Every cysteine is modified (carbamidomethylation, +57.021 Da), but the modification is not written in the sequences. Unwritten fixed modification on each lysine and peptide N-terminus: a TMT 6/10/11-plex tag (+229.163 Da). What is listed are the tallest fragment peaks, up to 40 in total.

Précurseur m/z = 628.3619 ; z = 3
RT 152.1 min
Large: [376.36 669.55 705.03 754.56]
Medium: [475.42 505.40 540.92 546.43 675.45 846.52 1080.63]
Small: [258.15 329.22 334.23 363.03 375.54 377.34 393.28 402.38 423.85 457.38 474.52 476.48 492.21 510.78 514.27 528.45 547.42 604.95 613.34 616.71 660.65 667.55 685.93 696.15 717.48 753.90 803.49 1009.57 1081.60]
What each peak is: 376.36 y1, 475.42 y2, 546.43 y3, 675.45 y4, 803.49 y5, 402.38 y5++, 717.48 b4, 846.52 b5, 1009.57 b6, 505.40 b6++, 1080.63 b7, 540.92 b7++, 604.95 b8++, 669.55 b9++, 705.03 b10++, 754.56 b11++, 457.38 y2-H2O, 528.45 y3-H2O, 377.34 y1 M+1, 476.48 y2 M+1, 547.42 y3 M+1, 1081.60 b7 M+1
Peptide call: LFQVEYAQEAVK
Est. probability: 0.99
PTMs: only the fixed ones; Elemental formula: C82[13C]8H141N17[15N]2O24; Calculated monoisotopic mass: 1882.0606 Da; Cleavages seen: 8 of 11; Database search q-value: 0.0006; Measured neutral mass: 1882.064 Da; Order taken from the database: L1-V4

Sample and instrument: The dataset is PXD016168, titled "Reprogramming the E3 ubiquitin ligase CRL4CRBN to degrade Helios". The biological source of the sample is Homo sapiens. Sample details: run type: fraction series; strain: Jurkat; material: cells; health: T-cell acute lymphoblastic leukemia cell line; time: 4 hours; tmt channels: vehicle (DMSO) x3, ALV1 1 µM, ALV2 1 µM; fraction: 7. The sample was digested using trypsin. For these measurements the instrument was Orbitrap Fusion Lumos and fragmentation was done by CID. Expect fragment mass errors of up to 0.5 m/z.